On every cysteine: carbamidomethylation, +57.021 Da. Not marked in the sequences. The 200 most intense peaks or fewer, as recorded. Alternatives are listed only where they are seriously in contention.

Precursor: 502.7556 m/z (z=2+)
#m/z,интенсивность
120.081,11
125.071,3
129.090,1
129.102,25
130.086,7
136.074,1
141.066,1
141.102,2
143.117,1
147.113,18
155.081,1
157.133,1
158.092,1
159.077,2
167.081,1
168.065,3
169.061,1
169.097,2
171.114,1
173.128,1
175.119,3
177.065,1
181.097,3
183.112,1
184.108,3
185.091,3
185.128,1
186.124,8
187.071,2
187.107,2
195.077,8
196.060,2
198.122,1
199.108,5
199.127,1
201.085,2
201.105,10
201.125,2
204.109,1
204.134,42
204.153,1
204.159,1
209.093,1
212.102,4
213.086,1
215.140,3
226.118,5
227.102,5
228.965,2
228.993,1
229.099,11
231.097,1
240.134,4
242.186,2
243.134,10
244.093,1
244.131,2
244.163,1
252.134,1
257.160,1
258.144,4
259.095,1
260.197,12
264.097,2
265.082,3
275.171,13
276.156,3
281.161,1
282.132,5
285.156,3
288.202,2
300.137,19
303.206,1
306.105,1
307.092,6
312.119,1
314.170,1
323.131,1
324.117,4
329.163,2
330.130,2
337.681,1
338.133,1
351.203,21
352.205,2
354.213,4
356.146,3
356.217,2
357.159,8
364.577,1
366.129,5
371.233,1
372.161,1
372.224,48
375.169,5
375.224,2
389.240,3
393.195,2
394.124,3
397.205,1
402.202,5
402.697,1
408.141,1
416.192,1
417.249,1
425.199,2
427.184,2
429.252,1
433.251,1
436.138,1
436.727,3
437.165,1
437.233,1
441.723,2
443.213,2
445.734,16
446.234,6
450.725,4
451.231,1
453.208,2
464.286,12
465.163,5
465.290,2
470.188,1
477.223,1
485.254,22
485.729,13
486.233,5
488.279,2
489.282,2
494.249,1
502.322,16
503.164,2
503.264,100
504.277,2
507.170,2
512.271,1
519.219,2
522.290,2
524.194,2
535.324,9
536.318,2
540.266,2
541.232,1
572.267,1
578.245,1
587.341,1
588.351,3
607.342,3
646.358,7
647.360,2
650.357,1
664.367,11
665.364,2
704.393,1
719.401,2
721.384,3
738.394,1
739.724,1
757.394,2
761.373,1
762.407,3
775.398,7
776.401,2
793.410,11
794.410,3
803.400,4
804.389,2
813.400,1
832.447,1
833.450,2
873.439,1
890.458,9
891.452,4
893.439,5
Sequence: NPEEALFGK
Est. probability: 0.99
Elemental formula: C45H69N11O15
Calculated mass: 1003.4975 Da
Mass error: -0.8 ppm
Share of listed intensity explained: 35%
Bond coverage: 8 of 8
Labelled peaks: 147.113 [y1], 204.134 [y2], 351.203 [y3], 464.286 [y4], 535.324 [y5], 664.367 [y6], 793.410 [y7], 397.205 [y7(2+)], 890.458 [y8], 445.734 [y8(2+)], 212.102 [b2], 470.188 [b4], 129.102 [y1-H2O], 130.086 [y1-NH3], 186.124 [y2-H2O], 187.107 [y2-NH3], 646.358 [y6-H2O], 775.398 [y7-H2O], 873.439 [y8-NH3], 436.727 [y8-H2O(2+)], 195.077 [b2-NH3], 323.131 [b3-H2O], 324.117 [b3-NH3], 524.194 [b5-NH3], 184.108 [a2], 312.119 [internal EEA-H2O], 314.170 [internal EAL], 330.130 [internal EEA], 338.133 [internal PEE-H2O], 356.146 [internal PEE], 427.184 [internal PEEA], 443.213 [internal EEAL], 540.266 [internal PEEAL], 120.081 [immonium F], 352.205 [y3 isotope], 437.233 [y8-H2O(2+) isotope], 446.234 [y8(2+) isotope], 465.290 [y4 isotope], 647.360 [y6-H2O isotope], 665.364 [y6 isotope], 776.401 [y7-H2O isotope], 794.410 [y7 isotope]

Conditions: Recorded for this sample: organism: Metallosphaera javensis; material: whole cells; treatment: none (host monoculture). Proteins were cut into peptides with trypsin. Instrument: Orbitrap Exploris 480 (fragmentation by HCD).